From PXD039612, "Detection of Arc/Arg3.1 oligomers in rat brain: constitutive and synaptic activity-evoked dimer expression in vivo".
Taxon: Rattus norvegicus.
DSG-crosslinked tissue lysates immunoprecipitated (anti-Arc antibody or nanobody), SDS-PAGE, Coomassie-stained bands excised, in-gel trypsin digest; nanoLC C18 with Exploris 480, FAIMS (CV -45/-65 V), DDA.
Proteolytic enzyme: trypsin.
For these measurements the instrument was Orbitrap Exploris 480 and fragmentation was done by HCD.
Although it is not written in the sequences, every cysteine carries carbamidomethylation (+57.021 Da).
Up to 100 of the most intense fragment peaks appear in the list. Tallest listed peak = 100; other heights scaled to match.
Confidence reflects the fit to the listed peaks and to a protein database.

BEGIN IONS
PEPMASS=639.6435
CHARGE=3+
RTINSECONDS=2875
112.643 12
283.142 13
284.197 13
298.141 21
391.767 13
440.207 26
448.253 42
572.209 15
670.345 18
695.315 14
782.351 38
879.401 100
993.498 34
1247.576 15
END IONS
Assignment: AASAAQVAPAEAPSCSPFGK
How sure: 90%
Modified residues: only the fixed ones | Chemical formula: C82H129N23O28S | Theoretical neutral mass: 1915.9098 Da | Error: -0.6 ppm | Explained intensity: 77% | Cleavages seen: 5 of 19 | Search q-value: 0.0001 | Precursor neutral mass: 1915.909 Da | Order not shown by the fragments: A1-A8, P9-A12, C15-S16, P17-K20
Peak annotations:
283.142,b4-H2O
298.141,internal PAE
440.207,y8^2
448.253,y4
670.345,b8
695.315,y6
782.351,y7
879.401,y8
1247.576,y12